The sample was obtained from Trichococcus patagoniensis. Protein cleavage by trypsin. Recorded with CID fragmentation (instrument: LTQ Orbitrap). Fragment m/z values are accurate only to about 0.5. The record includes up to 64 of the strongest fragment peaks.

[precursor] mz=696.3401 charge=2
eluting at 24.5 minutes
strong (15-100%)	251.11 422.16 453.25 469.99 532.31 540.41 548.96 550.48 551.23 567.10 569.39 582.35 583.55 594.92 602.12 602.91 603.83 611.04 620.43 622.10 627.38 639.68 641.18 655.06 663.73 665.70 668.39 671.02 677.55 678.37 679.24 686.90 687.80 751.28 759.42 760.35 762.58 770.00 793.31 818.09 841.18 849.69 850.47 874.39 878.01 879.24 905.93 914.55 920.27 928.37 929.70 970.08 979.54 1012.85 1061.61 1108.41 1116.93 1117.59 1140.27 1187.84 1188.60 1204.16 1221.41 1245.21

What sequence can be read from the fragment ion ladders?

For precursor m/z 696.3401 and charge 2+: neutral mass 1390.666 Da.

y ions read from the C-terminal end; the starting point is water plus a proton (19.018):
y 422.16: +403.14 = a stretch of undetermined residues
y 551.23: +129.07 = E
y 622.10: +70.87 = A
y 751.28: +129.18 = E
y 850.47: +99.19 = V
y 979.54: +129.07 = E
y 1108.41: +128.87 = E
y 1221.41: +113.00 = L/I
Delta mass, final y ion to intact peptide (MH+): 170.26 = a gap, perhaps A + V, or G + L/I

Reading from the N-terminal end, the b series starts at a proton (1.007):
b 641.18: +640.17 = a stretch of undetermined residues
b 841.18: +200.00 = a gap, perhaps A + E, or L/I + S, or T + V
b 1245.21: +404.03 = a stretch of undetermined residues
Subtracting water and the last b ion from MH+: 128.45 = K/Q

From b 1245.21, y 422.16 and the neutral mass: 274.69 = a gap, perhaps C(+57.02) + D, or F + K/Q, or K/Q + M(+15.99)

These steps get as far as <gap 170.26>LEEVEAE<gap 274.69>(K/Q), leaving the gaps open. L = Leu or Ile.

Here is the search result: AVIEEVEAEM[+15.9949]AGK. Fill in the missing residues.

170.26 Da is AV, whose residues add up to 170.106.
274.69 Da is M[+15.9949]AG, whose residues add up to 275.094.
Calculated mass 1390.665 Da; observed 1390.666 Da.

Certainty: firm, 99%
Fragment matches: 422.16 = y4, 551.23 = y5 +E, 622.10 = y6 +A, 751.28 = y7 +E, 850.47 = y8 +V, 979.54 = y9 +E, 1108.41 = y10 +E, 1221.41 = y11 +I, 611.04 = y11^2, 641.18 = b6, 841.18 = b8 +EA, 1245.21 = b12, 686.90 = p-H2O^2